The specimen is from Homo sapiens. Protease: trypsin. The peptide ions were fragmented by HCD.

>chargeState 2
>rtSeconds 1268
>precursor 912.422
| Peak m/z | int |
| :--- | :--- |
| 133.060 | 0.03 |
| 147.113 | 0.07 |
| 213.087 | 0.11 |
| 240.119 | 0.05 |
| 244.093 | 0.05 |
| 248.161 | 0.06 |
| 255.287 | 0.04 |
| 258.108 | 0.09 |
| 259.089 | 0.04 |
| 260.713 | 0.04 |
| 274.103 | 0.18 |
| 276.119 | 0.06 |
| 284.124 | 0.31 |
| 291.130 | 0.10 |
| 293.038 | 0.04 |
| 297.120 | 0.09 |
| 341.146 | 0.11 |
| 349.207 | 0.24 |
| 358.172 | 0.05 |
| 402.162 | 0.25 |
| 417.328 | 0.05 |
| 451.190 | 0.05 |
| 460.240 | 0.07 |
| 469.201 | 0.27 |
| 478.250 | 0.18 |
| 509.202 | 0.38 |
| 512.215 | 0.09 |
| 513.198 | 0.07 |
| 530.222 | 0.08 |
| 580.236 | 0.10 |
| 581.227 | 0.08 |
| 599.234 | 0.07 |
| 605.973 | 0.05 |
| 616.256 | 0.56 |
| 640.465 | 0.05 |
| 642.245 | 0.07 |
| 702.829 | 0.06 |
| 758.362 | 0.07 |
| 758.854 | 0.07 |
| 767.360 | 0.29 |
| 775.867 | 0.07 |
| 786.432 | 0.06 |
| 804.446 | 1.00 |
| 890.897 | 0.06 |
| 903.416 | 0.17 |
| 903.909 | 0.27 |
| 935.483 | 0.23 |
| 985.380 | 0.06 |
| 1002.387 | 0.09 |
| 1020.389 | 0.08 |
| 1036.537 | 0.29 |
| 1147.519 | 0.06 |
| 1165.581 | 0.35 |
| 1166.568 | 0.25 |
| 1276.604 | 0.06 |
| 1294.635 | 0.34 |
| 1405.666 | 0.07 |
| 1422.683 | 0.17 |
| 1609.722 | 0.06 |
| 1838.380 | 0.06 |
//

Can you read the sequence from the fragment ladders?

Neutral precursor mass: 1822.829 Da, from m/z 912.422 at charge 2+.

y series, read from the C-terminus, beginning at water plus a proton (19.018):
y1 147.113: +128.095 = K
y2 248.161: +101.048 = T
y3 349.207: +101.046 = T
y4 478.250: +129.043 = E
y(n) 804.446: +326.196 = a gap that this step does not resolve
y(n) 935.483: +131.037 = M
y(n) 1036.537: +101.054 = T
y(n) 1165.581: +129.044 = E
y(n) 1294.635: +129.054 = E
y(n) 1422.683: +128.048 = Q
Subtracting the last y ion from MH+: 401.15 = a gap that this step does not resolve

We read the b series from the N-terminus, starting from a proton (1.007):
b(n) 274.103: +273.096 = tentatively C(+57.02) + L/I, or S + W, order unknown
b(n) 402.162: +128.059 = Q
b(n) 530.222: +128.060 = Q
b(n) 1020.389: +490.167 = a gap that this step does not resolve

These singly charged ions give only part of the sequence: [273.096 Da]QQEETM[326.196 Da]ETTK.

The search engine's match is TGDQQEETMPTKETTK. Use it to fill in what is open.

- TGD: calculated 273.096, observed 273.096
- PTK: calculated 326.195, observed 326.196
Whole peptide: calculated 1822.825 Da, measured 1822.829.

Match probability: 0.99
Annotated peaks:
- y(1), 147.113
- internal DQ, 244.093
- y(2), 248.161
- internal QE, 258.108
- b(3), 274.103
- y(3), 349.207
- b(4), 402.162
- y(4)-H2O, 460.240
- y(4), 478.250
- b(5)-H2O, 512.215
- b(5)-NH3, 513.198
- b(5), 530.222
- b(6)-NH3, 642.245
- y(12)-H2O(2+), 702.829
- y(13)-NH3(2+), 767.360
- y(13)(2+), 775.867
- y(7)-H2O, 786.432
- y(7), 804.446
- prec-H2O(2+), 903.416
- prec-NH3(2+), 903.909
- y(8), 935.483
- b(9)-H2O, 1002.387
- b(9), 1020.389
- y(9), 1036.537
- y(10), 1165.581
- y(11)-H2O, 1276.604
- y(11), 1294.635
- y(12)-NH3, 1405.666
- y(12), 1422.683